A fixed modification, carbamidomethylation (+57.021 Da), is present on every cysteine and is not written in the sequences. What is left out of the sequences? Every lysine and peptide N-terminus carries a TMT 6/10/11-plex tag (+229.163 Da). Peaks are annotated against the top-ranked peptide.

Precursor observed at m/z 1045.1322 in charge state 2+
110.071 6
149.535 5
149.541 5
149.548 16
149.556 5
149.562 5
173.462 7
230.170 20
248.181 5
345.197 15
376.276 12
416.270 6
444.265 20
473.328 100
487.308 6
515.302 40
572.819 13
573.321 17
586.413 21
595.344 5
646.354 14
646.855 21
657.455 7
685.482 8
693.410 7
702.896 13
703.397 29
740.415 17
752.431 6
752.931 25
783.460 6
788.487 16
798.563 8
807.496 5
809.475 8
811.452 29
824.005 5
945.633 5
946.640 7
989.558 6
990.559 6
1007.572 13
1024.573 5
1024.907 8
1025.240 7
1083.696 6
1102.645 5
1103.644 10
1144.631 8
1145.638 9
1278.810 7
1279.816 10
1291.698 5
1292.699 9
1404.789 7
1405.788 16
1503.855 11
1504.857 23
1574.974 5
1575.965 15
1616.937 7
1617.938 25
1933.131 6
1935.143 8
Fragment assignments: 376.276 y1 +K; 473.328 y2 +P; 586.413 y3 +I; 685.482 y4 +V; 798.563 y5 +L; 945.633 y6 +F; 1278.810 y9 +PVH; 1574.974 y12 +PQA; 345.197 b1 +D; 444.265 b2 +V; 515.302 b3 +A; 740.415 b5 +PQ; 811.452 b6 +A; 1007.572 b8 +PV; 1144.631 b9 +H; 572.819 b9(2+); 1291.698 b10 +F; 646.354 b10(2+); 1404.789 b11 +L; 702.896 b11(2+); 1503.855 b12 +V; 752.431 b12(2+); 1616.937 b13 +I; 989.558 b8-18; 416.270 a2; 487.308 a3; 783.460 a6; 693.410 int(PVHFLV); 110.071 immonium H; 230.170 cleaved tag; 573.321 b9(2+) isotope; 646.855 b10(2+) isotope; 990.559 b8-18 isotope; 1145.638 b9 isotope; 1279.816 y9 isotope
Best candidate: DVAPQAPVHFLVIPK (prob. 99%)
Modified residues: only the fixed ones; Chemical formula: C94[13C]8H163N21[15N]2O23; Calculated monoisotopic mass: 2088.2501 Da; Mass error: -0.1 ppm; Bonds covered: 12 of 14; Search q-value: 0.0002; Neutral mass: 2088.250 Da; Order taken from the database: P4-Q5, P7-V8

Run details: Source organism: Homo sapiens. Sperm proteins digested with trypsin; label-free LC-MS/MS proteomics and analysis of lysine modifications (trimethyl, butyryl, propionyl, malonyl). Sample conditions: material: sperm from semen; clinical group: normal. The proteins were cleaved with trypsin. These are HCD spectra acquired on Orbitrap Fusion.